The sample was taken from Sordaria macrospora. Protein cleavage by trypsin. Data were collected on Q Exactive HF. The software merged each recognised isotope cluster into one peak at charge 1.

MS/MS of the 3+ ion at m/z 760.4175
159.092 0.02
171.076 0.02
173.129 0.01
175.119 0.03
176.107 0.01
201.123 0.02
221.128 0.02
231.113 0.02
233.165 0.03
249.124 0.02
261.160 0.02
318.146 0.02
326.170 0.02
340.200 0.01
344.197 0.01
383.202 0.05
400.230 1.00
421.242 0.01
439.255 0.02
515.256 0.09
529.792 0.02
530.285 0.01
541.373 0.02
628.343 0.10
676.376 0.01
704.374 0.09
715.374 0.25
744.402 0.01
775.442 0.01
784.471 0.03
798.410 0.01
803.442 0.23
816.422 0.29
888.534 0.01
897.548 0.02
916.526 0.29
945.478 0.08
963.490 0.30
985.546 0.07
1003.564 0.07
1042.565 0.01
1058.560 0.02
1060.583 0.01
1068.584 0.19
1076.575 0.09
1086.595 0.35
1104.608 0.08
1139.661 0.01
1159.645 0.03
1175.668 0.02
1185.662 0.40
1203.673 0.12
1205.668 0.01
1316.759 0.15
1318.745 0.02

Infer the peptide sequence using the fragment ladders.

The precursor m/z of 760.4175 at charge 3+ translates to a neutral mass of 2278.231 Da.

y ions: C-terminus first, starting mass water plus a proton (19.018):
y1 175.119: +156.101 = R
y 400.230: +225.111 = tentatively P + Q, order unknown
y 515.256: +115.026 = D
y 628.343: +113.087 = L/I
y 715.374: +87.031 = S
y 816.422: +101.048 = T
y 963.490: +147.068 = F
y 1076.575: +113.085 = L/I
From the last y ion up to MH+: 1202.66 = a gap, not read here

Stepping through the b ions from the N-terminus, beginning from a proton (1.007):
b 326.170: +325.163 = a gap, not read here
b 439.255: +113.085 = L/I
b 704.374: +265.119 = tentatively H + Q, order unknown
b 803.442: +99.068 = V
b 916.526: +113.084 = L/I
b 1003.564: +87.038 = S
b 1104.608: +101.044 = T
b 1203.673: +99.065 = V
b 1316.759: +113.086 = L/I

Combined: (325.163 Da)L(265.119 Da)VLSTVLFTSLD(225.111 Da)R. These steps give only the mass of each gap. L = Leu or Ile.

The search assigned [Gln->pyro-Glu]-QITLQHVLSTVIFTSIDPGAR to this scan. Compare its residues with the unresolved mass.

325.163: [Gln->pyro-Glu]-QIT, 325.164 by calculation
265.119: QH, 265.117 by calculation
225.111: PGA, 225.111 by calculation
The peptide's calculated mass is 2278.232 Da.

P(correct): 99%
Annotated peaks:
  175.12 y1
  400.23 y4
  515.26 y5
  628.34 y6
  715.37 y7
  816.42 y8
  963.49 y9
  1076.58 y10
  326.17 b3
  439.26 b4
  704.37 b6
  803.44 b7
  916.53 b8
  1003.56 b9
  1104.61 b10
  1203.67 b11
  1316.76 b12
  383.20 y4-NH3
  798.41 y8-H2O
  945.48 y9-H2O
  1058.56 y10-H2O
  421.24 b4-H2O
  985.55 b9-H2O
  1086.60 b10-H2O
  1185.66 b11-H2O
  676.38 a6
  775.44 a7
  888.53 a8
  173.13 int(LS-CO)
  201.12 int(LS)
  221.13 int(FT-CO)
  231.11 int(FT-H2O)
  233.17 int(IF-CO)
  249.12 int(FT)
  261.16 int(IF)